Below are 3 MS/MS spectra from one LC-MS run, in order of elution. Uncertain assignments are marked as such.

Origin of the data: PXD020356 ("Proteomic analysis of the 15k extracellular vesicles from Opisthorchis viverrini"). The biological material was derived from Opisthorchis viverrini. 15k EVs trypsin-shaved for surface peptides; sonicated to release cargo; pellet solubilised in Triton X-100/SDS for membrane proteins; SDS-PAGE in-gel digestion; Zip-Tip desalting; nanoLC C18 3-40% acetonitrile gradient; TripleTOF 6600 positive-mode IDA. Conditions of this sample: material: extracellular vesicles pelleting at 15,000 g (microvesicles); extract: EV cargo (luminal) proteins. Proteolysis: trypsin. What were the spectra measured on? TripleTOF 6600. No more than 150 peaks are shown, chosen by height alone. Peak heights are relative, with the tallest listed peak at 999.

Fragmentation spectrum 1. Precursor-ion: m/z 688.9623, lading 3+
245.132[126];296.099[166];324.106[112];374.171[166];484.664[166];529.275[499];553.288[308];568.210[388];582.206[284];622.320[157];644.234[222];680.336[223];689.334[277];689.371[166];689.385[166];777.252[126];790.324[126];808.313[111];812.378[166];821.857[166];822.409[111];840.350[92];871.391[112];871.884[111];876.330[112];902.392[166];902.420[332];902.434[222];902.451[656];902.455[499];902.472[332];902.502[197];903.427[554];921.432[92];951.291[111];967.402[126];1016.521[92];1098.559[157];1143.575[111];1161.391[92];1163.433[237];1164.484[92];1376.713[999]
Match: C[Carbamidomethyl]YVC[Carbamidomethyl]SHC[Carbamidomethyl]PVPFEPEGAR
Reliability: 90%
Other candidates: none in contention
Order not fixed by the main ion series: C1-Y2, C4-C7, P8-V9, P10-E12, P13-R17
Explained peaks:
529.275  y5
902.434  y8
1098.559  y10
821.857  y14^2
871.391  y15^2
324.106  b2
1163.433  b9
808.313  b13-H2O^2

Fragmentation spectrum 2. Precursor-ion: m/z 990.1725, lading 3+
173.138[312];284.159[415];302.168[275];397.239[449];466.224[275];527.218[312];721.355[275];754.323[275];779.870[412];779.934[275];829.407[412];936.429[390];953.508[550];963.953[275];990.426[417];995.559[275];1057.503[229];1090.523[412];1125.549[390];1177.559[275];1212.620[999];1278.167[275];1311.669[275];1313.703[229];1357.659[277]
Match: SLTISDSETRPLEEVVSTAQTTDTFLK
Reliability: 60%
Other candidates: none of these (confidence 40%)
Explained peaks:
1125.549  y10
1212.620  y11
1311.669  y12
302.168  b3
1090.523  b10
779.870  b14^2
829.407  b15^2
284.159  b3-H2O
397.239  b4-H2O

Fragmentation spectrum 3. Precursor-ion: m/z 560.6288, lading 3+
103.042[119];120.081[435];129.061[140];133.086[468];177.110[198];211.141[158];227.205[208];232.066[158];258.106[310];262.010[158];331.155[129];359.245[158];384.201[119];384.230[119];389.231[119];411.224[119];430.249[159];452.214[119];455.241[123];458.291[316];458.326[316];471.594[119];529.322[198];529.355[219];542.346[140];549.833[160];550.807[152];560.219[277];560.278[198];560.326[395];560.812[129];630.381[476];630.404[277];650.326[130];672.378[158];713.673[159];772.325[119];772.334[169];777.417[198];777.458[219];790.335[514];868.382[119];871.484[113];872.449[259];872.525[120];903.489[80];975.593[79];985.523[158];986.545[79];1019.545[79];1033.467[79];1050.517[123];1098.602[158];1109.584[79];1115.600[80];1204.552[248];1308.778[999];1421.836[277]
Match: AC[Carbamidomethyl]TNITELFTAVALR
Reliability: 90%
Other candidates: none in contention
Order not fixed by the main ion series: A1-E7, A11-V12, A13-R15
Explained peaks:
359.245  y3
529.355  y5
630.404  y6
777.458  y7
389.231  y7^2
790.335  b7
1050.517  b9
872.525  y8-H2O
772.334  b7-H2O
1033.467  b9-NH3
1204.552  b11-H2O
120.081  immonium F